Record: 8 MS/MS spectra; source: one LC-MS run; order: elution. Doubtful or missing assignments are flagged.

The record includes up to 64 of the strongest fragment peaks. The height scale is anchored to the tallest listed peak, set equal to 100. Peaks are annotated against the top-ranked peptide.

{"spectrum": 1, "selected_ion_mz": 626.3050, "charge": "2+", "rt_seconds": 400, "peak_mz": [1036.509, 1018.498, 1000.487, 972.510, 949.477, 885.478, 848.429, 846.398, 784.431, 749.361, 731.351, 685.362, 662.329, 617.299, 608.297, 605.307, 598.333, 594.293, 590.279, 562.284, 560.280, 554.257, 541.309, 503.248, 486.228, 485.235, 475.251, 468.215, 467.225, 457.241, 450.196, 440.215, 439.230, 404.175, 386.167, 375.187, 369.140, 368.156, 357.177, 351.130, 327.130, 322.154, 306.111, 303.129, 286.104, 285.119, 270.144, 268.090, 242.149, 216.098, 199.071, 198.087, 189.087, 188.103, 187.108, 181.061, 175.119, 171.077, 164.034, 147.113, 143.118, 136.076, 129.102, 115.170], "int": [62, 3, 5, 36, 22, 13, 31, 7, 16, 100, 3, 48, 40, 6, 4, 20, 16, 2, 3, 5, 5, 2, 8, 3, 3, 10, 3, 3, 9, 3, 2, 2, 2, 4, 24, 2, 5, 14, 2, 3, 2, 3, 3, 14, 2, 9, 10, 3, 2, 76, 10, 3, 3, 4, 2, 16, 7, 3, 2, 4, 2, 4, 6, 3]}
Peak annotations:
y1: 175.119
y2: 322.154
y5: 605.307
y6: 662.329
y7: 749.361
y7^2: 375.187
y8: 848.429
y9: 949.477
y10: 1036.509
b2: 216.098
b3: 303.129
b4: 404.175
b5: 503.248
b6: 590.279
y5-CH4SO: 541.309
y6-CH4SO: 598.333
y7-CH4SO: 685.362
y7-H2O: 731.351
y8-CH4SO: 784.431
y9-CH4SO: 885.478
y10-CH4SO: 972.510
y10-H2O: 1018.498
b2-H2O: 198.087
b2-NH3: 199.071
b3-H2O: 285.119
b3-NH3: 286.104
b4-H2O: 386.167
b5-H2O: 485.235
a2: 188.103
a5: 475.251
a6: 562.284
p-H2O^2: 617.299
internal ST-H2O: 171.077
internal VS: 187.108
internal ST: 189.087
Plausible peptides:
1) SQSTVSGPSVM[+15.9949]R, probability 0.99
Elemental formula: C49H86N16O20S
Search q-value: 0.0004
Residues the ladder does not order: S1-Q2, P8-V10

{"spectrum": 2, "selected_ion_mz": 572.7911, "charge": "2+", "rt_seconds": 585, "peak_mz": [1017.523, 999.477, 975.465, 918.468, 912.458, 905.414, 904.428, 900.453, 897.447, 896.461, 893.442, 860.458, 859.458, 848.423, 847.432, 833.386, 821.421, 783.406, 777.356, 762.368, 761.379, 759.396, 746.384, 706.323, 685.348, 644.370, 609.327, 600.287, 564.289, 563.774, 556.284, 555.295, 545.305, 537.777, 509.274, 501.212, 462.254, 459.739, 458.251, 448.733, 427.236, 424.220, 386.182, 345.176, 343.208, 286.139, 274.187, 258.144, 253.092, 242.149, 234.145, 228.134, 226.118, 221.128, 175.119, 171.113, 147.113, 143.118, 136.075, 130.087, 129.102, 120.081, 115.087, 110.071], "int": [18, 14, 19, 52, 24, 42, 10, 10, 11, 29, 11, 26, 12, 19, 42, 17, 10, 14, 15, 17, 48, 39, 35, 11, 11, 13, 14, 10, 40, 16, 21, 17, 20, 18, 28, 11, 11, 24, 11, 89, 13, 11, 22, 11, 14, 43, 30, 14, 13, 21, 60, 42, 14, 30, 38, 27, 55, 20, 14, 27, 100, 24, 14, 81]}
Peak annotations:
y1: 147.113
y5: 545.305
y6: 644.370
y7: 759.396
y8: 896.461
y8^2: 448.733
b3: 386.182
b4: 501.212
y1-H2O: 129.102
y1-NH3: 130.087
a2: 221.128
imm(H): 110.071
imm(F): 120.081
Plausible peptides:
1) TFHDVGLNNK, probability 0.99
Elemental formula: C50H77N15O16
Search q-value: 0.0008
Residues the ladder does not order: T1-F2, G6-N9

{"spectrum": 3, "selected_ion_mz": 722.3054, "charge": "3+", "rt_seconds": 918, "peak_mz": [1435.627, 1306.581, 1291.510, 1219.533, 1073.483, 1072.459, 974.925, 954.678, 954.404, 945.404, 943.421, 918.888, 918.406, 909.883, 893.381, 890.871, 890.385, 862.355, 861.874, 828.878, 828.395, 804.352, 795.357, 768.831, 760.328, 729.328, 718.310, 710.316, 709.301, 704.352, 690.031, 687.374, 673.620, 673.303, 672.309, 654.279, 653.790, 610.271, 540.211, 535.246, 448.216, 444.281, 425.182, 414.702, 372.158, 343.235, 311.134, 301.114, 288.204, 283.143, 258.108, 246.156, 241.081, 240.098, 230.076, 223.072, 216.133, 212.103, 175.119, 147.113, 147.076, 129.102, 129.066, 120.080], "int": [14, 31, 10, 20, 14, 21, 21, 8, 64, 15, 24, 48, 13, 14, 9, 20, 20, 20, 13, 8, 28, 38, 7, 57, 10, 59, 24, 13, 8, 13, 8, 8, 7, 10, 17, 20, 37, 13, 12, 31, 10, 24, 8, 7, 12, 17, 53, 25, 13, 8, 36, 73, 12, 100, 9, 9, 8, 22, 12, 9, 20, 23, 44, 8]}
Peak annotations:
y1: 175.119
y2: 246.156
y4: 448.216
y5: 535.246
y6: 672.309
y7: 729.328
y8: 828.395
y8^2: 414.702
y9: 943.421
y10: 1072.459
y11: 1219.533
y11^2: 610.271
y12: 1306.581
y12^2: 653.790
y13: 1435.627
y13^2: 718.310
y14^2: 768.831
y15^2: 804.352
y16^2: 861.874
y17^2: 890.385
y18^2: 918.888
y19^2: 954.404
b2: 258.108
y13-H2O^2: 709.301
y14-NH3^2: 760.328
y18-H2O^2: 909.883
y19-H2O^2: 945.404
b2-H2O: 240.098
b2-NH3: 241.081
b3-H2O: 311.134
b5-H2O: 425.182
b6-H2O: 540.211
internal AG: 129.066
internal GGN[+0.9840]: 230.076
internal AGGN[+0.9840]: 301.114
imm(F): 120.080
Plausible peptides:
1) EQAGGN[+0.9840]ATESFEDVGHSSDAR, probability 0.99
Elemental formula: C86H129N27O39
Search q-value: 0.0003
Residues the ladder does not order: E1-Q2, S18-D19

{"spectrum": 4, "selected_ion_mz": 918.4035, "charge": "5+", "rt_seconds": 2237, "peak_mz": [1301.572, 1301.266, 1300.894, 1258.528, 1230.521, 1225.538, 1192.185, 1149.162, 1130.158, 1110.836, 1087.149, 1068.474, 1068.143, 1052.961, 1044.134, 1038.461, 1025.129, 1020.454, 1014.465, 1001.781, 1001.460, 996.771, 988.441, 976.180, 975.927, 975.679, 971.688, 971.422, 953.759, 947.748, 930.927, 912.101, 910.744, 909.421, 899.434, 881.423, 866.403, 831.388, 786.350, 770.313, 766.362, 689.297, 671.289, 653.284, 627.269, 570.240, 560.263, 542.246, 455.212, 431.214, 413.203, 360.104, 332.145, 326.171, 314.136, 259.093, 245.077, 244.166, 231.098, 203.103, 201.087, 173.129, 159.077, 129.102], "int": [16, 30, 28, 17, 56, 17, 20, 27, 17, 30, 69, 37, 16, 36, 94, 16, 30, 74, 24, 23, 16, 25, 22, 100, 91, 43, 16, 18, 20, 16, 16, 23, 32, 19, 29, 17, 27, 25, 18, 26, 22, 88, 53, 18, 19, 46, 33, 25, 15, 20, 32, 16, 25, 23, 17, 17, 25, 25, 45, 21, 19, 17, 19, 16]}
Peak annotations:
y2: 244.166
y12^2: 766.362
y14^2: 866.403
y15^2: 930.927
y16^2: 988.441
y17^2: 1052.961
y23^3: 910.744
y24^3: 953.759
y25^3: 996.771
y26^3: 1020.454
y27^3: 1044.134
y28^3: 1087.149
y29^3: 1110.836
y30^3: 1149.162
y31^3: 1192.185
y32^3: 1230.521
b2: 231.098
b3: 332.145
b4: 431.214
b5: 560.263
b6: 689.297
b7: 786.350
b8: 899.434
b9: 1014.465
b11: 1258.528
y1-H2O: 129.102
b3-H2O: 314.136
b4-H2O: 413.203
b5-H2O: 542.246
b6-H2O: 671.289
b8-H2O: 881.423
a2: 203.103
internal AE: 201.087
internal DE: 245.077
internal EE: 259.093
internal PID: 326.171
internal DED: 360.104
internal VEEP: 455.212
internal PIDED: 570.240
Plausible peptides:
1) TETVEEPIDEDAEAAEEPEKEAAEDEAEVEEEEEDK[+57.0215]DKPK, probability 0.10
2) TETVEEPIDEDAEAAEEPEKEAAEDEAEVEEEEEDKDK[+57.0215]PK, probability 0.10
3) TETVEEPIDEDAEAAEEPEKEAAEDEAEVE[+57.0215]EEEEDKDKPK, probability 0.10
4) TETVEEPIDEDAEAAEEPEKEAAEDEAEVEE[+57.0215]EEEDKDKPK, probability 0.10
Too few site-determining ions to place the modification firmly.

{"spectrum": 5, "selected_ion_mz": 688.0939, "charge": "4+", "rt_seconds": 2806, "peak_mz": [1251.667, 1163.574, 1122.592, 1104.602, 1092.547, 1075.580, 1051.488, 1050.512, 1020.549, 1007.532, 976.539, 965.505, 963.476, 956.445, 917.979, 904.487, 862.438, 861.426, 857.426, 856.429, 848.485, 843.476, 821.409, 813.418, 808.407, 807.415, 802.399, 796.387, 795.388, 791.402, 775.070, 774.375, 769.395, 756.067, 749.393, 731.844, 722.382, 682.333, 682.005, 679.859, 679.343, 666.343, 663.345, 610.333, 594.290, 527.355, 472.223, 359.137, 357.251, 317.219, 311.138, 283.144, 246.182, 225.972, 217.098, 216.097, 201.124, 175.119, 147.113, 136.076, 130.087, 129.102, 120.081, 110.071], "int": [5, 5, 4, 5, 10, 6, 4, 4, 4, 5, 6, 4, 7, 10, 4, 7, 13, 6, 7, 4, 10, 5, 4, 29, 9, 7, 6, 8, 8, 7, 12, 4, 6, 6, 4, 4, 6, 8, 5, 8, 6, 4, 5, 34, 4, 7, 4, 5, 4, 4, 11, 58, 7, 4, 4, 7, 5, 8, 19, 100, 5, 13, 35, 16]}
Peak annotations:
y1: 147.113
y2: 246.182
y3: 317.219
y5: 527.355
y8: 848.485
y9: 976.539
y10: 1104.602
y11: 1251.667
y15^2: 843.476
y20^3: 722.382
y21^3: 756.067
y22^3: 775.070
y23^3: 813.418
y24^3: 862.438
b2: 311.138
y1-H2O: 129.102
y1-NH3: 130.087
a2: 283.144
internal GTG: 216.097
imm(H): 110.071
imm(F): 120.081
imm(Y): 136.076
Plausible peptides:
1) YFDGTGGNNHALLHFQQTGYPLAVK as its M+1 isotope, probability 0.90
Elemental formula: C126H182N34O36
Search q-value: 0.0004
Residues the ladder does not order: G6-H10, A11-H14, T18-Y20, P21-L22

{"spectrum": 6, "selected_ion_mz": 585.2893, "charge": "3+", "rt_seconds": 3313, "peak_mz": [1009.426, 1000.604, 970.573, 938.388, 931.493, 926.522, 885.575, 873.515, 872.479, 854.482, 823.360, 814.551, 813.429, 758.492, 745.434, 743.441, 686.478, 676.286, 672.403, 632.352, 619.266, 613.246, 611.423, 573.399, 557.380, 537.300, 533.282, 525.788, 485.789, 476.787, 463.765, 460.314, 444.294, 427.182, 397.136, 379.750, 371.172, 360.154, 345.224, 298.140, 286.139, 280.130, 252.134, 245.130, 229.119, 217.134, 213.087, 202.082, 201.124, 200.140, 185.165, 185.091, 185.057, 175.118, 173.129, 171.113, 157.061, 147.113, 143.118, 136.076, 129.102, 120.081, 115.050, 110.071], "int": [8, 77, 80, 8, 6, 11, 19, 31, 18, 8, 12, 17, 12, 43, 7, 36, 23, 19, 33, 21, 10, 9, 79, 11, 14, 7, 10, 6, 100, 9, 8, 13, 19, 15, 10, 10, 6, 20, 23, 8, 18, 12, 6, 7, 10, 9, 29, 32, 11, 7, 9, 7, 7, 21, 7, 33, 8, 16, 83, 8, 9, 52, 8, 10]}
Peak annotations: none made
Plausible peptides: unassigned

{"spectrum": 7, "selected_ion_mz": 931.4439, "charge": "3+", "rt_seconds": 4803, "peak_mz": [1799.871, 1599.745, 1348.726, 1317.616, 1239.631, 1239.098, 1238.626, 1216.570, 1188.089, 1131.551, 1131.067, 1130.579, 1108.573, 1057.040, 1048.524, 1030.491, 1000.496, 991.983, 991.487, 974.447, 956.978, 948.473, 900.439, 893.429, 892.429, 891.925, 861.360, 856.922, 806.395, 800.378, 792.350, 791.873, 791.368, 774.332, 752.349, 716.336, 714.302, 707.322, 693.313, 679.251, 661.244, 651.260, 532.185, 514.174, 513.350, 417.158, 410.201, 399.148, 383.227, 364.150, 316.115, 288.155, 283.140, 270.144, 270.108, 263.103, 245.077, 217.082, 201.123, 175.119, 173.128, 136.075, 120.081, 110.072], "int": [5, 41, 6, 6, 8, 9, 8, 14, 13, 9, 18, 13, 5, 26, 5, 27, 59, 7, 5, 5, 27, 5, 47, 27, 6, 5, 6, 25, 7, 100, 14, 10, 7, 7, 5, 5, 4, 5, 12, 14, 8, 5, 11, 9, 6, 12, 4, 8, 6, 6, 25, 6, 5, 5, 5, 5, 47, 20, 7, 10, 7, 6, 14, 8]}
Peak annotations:
y1: 175.119
y5: 693.313
y6: 806.395
y7: 893.429
y8: 1030.491
y9: 1216.570
y10: 1317.616
y11^2: 716.336
y13: 1599.745
y13^2: 800.378
y14^2: 856.922
y15: 1799.871
y15^2: 900.439
y16^2: 956.978
y17^2: 1000.496
y18^2: 1057.040
y19^2: 1130.579
y20^2: 1188.089
y21^2: 1238.626
b2: 245.077
b3: 316.115
b4: 417.158
b5: 532.185
b6: 679.251
b7: 792.350
y11-H2O^2: 707.322
y13-H2O^2: 791.368
y13-NH3^2: 791.873
y15-NH3^2: 891.925
y16-NH3^2: 948.473
y17-H2O^2: 991.487
y17-NH3^2: 991.983
y18-NH3^2: 1048.524
b4-H2O: 399.148
b5-H2O: 514.174
b6-H2O: 661.244
b7-H2O: 774.332
b8-H2O: 861.360
b9-H2O: 974.447
a2: 217.082
a6: 651.260
internal LS-CO: 173.128
internal LS: 201.123
internal DF: 263.103
internal SLS-H2O: 270.144
internal PAN: 283.140
internal SLS: 288.155
internal TDF: 364.150
imm(H): 110.072
imm(F): 120.081
y15-NH3^2 M+1: 892.429
Plausible peptides:
1) DEATDFLSLSLPANTWHSIC[+57.0215]ATWR as its M+1 isotope, probability 0.99
Elemental formula: C124H183N33O39S
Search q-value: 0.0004
Residues the ladder does not order: D1-E2, P12-A13, C20-W23

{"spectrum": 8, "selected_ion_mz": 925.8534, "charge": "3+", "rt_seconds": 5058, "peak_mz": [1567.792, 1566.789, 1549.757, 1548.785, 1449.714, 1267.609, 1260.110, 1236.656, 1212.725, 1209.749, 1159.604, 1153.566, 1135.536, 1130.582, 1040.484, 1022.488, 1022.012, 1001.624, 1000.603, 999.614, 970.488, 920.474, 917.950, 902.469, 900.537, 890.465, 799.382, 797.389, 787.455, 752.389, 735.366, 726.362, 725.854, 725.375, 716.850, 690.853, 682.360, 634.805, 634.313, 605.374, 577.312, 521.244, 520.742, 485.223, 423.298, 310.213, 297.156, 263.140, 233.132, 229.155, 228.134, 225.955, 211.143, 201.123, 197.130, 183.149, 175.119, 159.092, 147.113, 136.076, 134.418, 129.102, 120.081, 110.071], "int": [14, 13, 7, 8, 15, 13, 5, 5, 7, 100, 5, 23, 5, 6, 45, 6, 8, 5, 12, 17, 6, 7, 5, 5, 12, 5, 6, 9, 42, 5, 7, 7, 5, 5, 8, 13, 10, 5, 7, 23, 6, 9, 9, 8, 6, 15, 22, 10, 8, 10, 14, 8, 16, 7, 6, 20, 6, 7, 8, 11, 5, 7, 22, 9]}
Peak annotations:
y1: 147.113
y5: 577.312
y7: 787.455
y8: 900.537
y9: 999.614
y11: 1209.749
y11^2: 605.374
b6: 682.360
b7: 797.389
b9^2: 485.223
b10: 1040.484
b10^2: 520.742
b11: 1153.566
b12: 1267.609
b12^2: 634.313
b13^2: 690.853
b15: 1566.789
y1-H2O: 129.102
b10-H2O: 1022.488
b11-H2O: 1135.536
b14-H2O: 1449.714
b14-NH3^2: 725.854
b15-H2O: 1548.785
b15-NH3: 1549.757
internal PI-CO: 183.149
internal VP: 197.130
internal LS: 201.123
internal PI: 211.143
internal NL: 228.134
internal VPI: 310.213
internal PIVL: 423.298
imm(H): 110.071
imm(F): 120.081
b10^2 M+1: 521.244
b14-NH3^2 M+1: 726.362
b15 M+1: 1567.792
Plausible peptides:
1) HFGNLLDDGAINLSVPIVLPISTELK, probability 0.99
Elemental formula: C127H207N31O38
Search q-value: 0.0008
Residues the ladder does not order: H1-L6, D8-G9, S14-V15, P16-I17, P20-I21, S22-L25

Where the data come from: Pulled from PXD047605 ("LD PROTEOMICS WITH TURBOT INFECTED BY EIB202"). The material is from Scophthalmus maximus. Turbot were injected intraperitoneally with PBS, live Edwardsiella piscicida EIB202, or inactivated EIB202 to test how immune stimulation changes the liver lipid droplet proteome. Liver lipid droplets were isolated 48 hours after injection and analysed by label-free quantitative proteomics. Sample details: material: liver lipid droplets; time: 48 hours post-injection; treatment: PBS injection (control). Enzyme used for proteolysis: trypsin. Fragmentation: HCD; instrument: Q Exactive HF.